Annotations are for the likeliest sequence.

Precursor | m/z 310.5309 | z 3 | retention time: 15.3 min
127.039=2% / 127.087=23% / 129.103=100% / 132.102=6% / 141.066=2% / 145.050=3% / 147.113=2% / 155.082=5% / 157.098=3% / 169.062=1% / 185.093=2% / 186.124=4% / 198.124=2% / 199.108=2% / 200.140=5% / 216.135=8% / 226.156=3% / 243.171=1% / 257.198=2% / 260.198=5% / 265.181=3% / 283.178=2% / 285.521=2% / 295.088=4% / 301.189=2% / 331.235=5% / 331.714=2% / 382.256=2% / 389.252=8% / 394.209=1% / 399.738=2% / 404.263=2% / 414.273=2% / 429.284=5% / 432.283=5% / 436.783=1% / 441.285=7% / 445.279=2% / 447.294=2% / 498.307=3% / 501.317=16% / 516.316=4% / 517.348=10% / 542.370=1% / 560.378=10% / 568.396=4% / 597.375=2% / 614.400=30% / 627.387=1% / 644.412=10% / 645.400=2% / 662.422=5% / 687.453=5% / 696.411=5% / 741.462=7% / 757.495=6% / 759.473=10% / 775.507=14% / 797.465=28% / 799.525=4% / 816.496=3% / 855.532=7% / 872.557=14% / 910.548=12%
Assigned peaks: 127.087: a2, 132.102: y1, 155.082: b2, 243.171: y2-NH3, 260.198: y2, 283.178: internal KTA-H2O, 301.189: internal KTA, 331.235: y3, 414.273: y4-H2O, 429.284: internal KKTA, 432.283: y4, 436.783: y8 2+, 441.285: internal PSKK, 445.279: internal SKKT, 498.307: b5, 542.370: y5-H2O, 560.378: y5, 757.495: y7-H2O, 775.507: y7, 855.532: y8-NH3, 872.557: y8
Leading candidate: GPSKKTAKL
Probability correct: 99%
Other candidates: none
Theoretical neutral mass: 928.5706 Da; Error: +0.3 ppm; Intensity explained: 28%; Measured neutral mass: 928.571 Da; Residues whose order the peaks leave open: S3-K4

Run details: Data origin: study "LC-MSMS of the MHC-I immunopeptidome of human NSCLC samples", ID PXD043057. Organism: Homo sapiens. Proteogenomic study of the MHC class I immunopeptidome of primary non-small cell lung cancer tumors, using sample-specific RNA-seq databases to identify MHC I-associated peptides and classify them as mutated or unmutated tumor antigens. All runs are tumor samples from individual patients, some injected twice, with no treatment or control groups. Conditions of this sample: material: lung tumor tissue; clinical group: non-small cell lung carcinoma; extract: MHC class I immunoprecipitation (W6/32), eluted peptides. The peptides under study were measured in the absence of a protease digestion step. Acquisition instrument: orbitrap.